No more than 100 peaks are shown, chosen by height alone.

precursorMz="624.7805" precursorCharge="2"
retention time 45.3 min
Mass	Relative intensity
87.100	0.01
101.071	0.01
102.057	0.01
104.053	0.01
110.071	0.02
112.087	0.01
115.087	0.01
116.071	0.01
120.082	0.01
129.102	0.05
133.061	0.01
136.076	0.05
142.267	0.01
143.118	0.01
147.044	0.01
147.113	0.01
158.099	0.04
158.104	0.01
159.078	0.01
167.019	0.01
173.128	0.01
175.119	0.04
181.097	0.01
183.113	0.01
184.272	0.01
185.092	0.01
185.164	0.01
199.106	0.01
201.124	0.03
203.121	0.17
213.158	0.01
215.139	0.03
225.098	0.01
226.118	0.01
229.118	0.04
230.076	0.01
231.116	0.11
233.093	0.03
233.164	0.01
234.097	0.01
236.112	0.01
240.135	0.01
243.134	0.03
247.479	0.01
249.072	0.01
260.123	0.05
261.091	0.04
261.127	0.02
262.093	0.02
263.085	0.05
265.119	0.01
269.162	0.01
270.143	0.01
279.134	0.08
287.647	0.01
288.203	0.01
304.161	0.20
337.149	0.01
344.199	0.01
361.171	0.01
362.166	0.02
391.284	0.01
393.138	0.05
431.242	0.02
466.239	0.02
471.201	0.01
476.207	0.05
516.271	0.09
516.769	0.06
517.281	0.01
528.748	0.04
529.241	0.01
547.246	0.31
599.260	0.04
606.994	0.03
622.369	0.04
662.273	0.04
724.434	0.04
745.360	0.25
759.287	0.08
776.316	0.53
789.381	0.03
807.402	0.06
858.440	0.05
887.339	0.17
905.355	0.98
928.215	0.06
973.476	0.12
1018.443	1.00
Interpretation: MVIENDAGDER
Match confidence: firm
Alternatives: none
Modified residues: none
Formula: C49H81N15O21S
Explained intensity: 66%
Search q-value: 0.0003
Organism: Mus musculus
Precursor neutral mass: 1247.546 Da
Peptide ends: one end was not made by the enzyme
Order taken from the database: M1-V2, G8-D9
Fragment assignments: y1+ +R 175.119; y2+ +E 304.161; y4+ +GD 476.207; y5+ +A 547.246; y6+ +D 662.273; y7+ +N 776.316; y8+ +E 905.355; y9+ +I 1018.443; b2+ +MV 231.116; b3+ +I 344.199; y5-H2O+ 529.241; y5-H2O++ 265.119; y7-NH3+ 759.287; a2+ 203.121; int(VI-CO) 185.164; int(VI) 213.158; int(IE-CO) 215.139; int(ND) 230.076; int(IE) 243.134; M immonium 104.053; R-NH3 immonium 112.087

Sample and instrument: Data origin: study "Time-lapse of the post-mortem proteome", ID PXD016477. The origin of the sample is Mus musculus. Sample conditions: strain: CBB6F1; material: mandible (dentary); genotype: wild type; treatment: post-mortem at 21 °C; time: 24 h post-mortem. Enzymatic digestion was performed using trypsin. Acquired on Q Exactive.